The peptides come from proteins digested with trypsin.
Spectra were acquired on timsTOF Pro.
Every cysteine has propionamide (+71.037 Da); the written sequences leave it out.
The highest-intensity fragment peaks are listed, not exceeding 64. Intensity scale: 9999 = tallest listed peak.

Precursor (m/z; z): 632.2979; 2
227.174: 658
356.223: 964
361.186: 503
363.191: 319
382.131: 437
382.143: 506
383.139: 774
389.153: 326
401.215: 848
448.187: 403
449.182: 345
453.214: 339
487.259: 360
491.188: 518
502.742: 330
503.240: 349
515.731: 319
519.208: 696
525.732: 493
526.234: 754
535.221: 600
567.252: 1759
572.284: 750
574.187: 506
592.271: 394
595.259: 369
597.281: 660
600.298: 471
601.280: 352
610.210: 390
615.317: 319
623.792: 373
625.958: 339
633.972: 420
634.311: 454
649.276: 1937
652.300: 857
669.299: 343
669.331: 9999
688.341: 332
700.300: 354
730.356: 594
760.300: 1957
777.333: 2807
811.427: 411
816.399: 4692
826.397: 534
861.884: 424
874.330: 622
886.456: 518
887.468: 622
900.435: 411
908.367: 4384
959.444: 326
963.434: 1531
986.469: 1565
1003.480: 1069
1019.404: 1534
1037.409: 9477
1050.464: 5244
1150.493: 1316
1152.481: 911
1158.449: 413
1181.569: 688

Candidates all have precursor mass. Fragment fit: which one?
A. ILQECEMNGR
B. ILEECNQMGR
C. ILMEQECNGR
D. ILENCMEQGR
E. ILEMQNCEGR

E, which is ILEMQNCEGR. The b and y ion matches total 4 for A, 6 for B, 8 for C, 6 for D and 12 for E.

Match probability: 0.99
Matched peaks: 1037.409 y8, 908.367 y7, 777.333 y6, 760.300 y6-NH3, 649.276 y5, 1019.404 y8-H2O, 1150.493 y9, 356.223 b3, 519.208 y8++, 227.174 b2, 535.221 y4, 361.186 y3, 623.792 precursor-NH3++, 487.259 b4, 615.317 b5